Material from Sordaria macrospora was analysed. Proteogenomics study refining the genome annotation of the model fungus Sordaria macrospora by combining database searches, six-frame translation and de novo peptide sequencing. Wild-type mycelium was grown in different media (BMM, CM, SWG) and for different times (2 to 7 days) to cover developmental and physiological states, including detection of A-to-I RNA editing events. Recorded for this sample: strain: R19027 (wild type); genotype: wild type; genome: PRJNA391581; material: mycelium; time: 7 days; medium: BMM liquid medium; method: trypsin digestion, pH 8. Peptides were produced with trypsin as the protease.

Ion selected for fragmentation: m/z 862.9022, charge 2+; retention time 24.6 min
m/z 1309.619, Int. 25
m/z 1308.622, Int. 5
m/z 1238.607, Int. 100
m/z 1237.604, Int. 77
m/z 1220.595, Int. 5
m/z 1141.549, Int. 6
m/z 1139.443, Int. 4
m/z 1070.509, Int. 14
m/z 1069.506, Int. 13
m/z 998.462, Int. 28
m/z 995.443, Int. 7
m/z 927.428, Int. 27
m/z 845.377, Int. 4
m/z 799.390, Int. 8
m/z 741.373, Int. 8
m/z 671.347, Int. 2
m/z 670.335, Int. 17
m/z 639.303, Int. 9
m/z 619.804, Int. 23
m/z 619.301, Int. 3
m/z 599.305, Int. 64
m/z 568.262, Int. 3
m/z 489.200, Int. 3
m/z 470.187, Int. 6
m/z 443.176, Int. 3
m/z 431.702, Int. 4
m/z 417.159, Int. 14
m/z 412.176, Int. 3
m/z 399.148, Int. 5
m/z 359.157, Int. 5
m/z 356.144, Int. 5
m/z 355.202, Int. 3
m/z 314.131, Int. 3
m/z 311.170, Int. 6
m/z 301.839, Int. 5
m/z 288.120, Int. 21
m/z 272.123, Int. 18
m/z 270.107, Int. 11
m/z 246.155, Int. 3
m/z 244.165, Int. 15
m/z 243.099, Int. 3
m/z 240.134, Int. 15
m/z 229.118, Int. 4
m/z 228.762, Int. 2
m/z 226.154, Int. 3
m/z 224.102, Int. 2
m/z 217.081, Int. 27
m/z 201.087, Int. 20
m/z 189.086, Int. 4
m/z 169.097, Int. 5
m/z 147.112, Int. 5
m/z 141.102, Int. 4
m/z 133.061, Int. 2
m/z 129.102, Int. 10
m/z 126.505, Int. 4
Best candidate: SEAEAPAAAGEAAPEEPK
Match confidence: 99%
Formula: C72H113N19O30
Explained intensity: 80%
Cleavages seen: 12 of 17
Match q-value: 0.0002
From protein: 14-3-3 domain-containing protein (SMACR_00625, A0A8S8ZRF9)
Taxon: Sordaria macrospora
Measured neutral mass: 1723.790 Da
Residues the ladder does not order: S1-E2, P6-A7, G10-E11, P14-E16
Assigned peaks:
m/z 147.112: y1 +K
m/z 244.165: y2 +P
m/z 599.305: y5 +PEE
m/z 670.335: y6 +A
m/z 741.373: y7 +A
m/z 927.428: y9 +GE
m/z 998.462: y10 +A
m/z 1069.506: y11 +A
m/z 1237.604: y13 +PA
m/z 619.301: y13 2+
m/z 1308.622: y14 +A
m/z 217.081: b2 +SE
m/z 288.120: b3 +A
m/z 417.159: b4 +E
m/z 129.102: y1-H2O
m/z 226.154: y2-H2O
m/z 355.202: y3-H2O
m/z 1220.595: y13-NH3
m/z 270.107: b3-H2O
m/z 399.148: b4-H2O
m/z 470.187: b5-H2O
m/z 189.086: a2
m/z 141.102: int AP-CO
m/z 169.097: int AP
m/z 201.087: int EA
m/z 240.134: int APA
m/z 272.123: int AEA
m/z 311.170: int APAA
m/z 356.144: int PEE
m/z 1070.509: y11 isotope
m/z 1238.607: y13 isotope